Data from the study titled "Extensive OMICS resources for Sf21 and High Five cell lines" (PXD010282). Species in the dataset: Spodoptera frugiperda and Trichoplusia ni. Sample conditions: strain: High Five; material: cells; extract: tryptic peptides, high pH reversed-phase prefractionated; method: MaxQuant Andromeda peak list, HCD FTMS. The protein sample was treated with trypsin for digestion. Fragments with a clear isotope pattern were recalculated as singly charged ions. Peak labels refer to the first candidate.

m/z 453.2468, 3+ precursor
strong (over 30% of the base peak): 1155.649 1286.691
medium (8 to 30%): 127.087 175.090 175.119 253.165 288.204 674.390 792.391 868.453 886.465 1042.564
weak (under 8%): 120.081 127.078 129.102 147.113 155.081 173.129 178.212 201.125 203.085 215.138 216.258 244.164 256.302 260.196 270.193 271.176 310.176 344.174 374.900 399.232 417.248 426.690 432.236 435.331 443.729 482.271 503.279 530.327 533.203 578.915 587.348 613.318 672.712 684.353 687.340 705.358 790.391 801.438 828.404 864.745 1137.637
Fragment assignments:
* 175.12 = y1 +R
* 288.20 = y2 +I
* 417.25 = y3 +E
* 530.33 = y4 +L
* 587.35 = y5 +G
* 674.39 = y6 +S
* 886.47 = y8 +PD
* 443.73 = y8 2+
* 1042.56 = y9 +R
* 1155.65 = y10 +L
* 1286.69 = y11 +M
* 203.09 = b2 +AM
* 684.35 = b6
* 828.40 = b8 +SG
* 270.19 = y2-H2O
* 271.18 = y2-NH3
* 399.23 = y3-H2O
* 868.45 = y8-H2O
* 1137.64 = y10-H2O
* 175.09 = a2
* 482.27 = internal-LRPD
Call: AMLRPDSGLEIR
P(correct): 0.99
Molecular formula: C57H100N18O18S | Monoisotopic mass: 1356.7184 Da | Explained intensity: 74% | Cleavages seen: 10 of 11 | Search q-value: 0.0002